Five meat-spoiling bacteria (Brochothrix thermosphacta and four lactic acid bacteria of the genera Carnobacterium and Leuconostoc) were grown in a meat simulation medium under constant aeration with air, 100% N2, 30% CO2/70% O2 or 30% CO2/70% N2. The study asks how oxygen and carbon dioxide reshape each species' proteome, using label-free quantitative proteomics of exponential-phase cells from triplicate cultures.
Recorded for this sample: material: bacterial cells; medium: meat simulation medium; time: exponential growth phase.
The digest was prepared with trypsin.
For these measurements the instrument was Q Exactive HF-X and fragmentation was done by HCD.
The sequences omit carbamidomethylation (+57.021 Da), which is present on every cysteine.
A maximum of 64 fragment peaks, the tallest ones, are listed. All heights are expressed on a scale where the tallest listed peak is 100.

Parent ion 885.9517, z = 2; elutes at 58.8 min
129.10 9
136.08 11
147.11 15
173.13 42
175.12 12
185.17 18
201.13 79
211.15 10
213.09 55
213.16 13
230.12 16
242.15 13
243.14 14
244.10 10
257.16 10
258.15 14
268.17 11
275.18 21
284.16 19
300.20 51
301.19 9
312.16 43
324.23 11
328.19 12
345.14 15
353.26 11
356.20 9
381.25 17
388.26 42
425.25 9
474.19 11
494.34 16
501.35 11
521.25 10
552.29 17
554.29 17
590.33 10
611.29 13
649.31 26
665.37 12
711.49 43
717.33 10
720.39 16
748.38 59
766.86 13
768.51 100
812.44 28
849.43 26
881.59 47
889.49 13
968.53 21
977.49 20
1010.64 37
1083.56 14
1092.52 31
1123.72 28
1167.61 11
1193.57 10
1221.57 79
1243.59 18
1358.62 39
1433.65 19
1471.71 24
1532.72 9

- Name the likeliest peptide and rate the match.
  TVVIDCDGVFLTFER (confidence 99%)

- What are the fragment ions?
  173.13 -> a2, 175.12 -> y1, 201.13 -> b2, 300.20 -> b3, 552.29 -> y4, 665.37 -> y5, 812.44 -> y6, 968.53 -> y8, 1083.56 -> y9, 1243.59 -> y10, 1358.62 -> y11, 1471.71 -> y12

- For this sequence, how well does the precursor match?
  The theoretical m/z is 885.9402, which gives an error of +13.0 ppm.